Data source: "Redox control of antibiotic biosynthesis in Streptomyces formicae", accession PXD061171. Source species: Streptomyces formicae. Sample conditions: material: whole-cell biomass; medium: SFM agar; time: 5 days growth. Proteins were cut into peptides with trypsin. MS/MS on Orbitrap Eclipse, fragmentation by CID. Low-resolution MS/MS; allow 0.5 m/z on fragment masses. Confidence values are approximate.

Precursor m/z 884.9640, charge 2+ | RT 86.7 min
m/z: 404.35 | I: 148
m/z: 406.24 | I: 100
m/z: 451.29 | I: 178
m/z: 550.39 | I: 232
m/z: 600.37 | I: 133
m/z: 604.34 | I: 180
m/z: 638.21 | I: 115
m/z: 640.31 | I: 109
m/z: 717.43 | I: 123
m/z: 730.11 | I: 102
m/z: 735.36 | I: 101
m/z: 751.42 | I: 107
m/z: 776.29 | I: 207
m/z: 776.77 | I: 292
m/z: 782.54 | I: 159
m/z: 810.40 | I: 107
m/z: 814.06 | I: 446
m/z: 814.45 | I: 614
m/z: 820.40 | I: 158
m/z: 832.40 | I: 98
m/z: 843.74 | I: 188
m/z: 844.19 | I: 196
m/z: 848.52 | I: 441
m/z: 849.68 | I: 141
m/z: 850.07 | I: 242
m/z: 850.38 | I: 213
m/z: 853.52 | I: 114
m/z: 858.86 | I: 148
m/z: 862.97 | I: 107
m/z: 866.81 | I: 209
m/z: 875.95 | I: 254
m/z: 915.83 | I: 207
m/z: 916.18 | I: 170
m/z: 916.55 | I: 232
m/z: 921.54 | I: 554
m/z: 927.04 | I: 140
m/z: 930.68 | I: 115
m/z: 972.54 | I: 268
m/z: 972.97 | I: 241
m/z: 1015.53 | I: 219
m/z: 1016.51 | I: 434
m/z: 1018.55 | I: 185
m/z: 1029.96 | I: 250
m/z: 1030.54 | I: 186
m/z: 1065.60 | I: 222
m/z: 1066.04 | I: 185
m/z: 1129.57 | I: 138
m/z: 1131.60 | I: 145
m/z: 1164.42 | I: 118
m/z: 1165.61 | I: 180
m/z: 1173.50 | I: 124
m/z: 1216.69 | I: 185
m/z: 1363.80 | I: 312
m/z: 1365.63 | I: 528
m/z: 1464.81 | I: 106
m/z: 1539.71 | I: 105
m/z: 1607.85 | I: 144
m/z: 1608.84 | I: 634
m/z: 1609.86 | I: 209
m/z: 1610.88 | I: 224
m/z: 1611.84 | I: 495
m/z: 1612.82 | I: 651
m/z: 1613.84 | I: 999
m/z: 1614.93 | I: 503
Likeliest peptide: (+304.21)-VAEEDAVLGVFC(+57.02)R [0.90]
Explained intensity: 22%; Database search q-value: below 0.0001; Protein match: Enoyl-CoA hydratase (KY5_1887c, A0A291Q5Y6); Position in protein: 117-129; Species: Streptomyces formicae
Ion assignments:
404.35  b1+
604.34  b3+
638.21  y5+
751.42  y6+
820.40  a5+
848.52  b5+
849.68  b5+ 13C
850.38  y7+
875.95  p-H2O++
921.54  y8+
1018.55  b7+
1131.60  b8+
1165.61  y10+
1365.63  y12+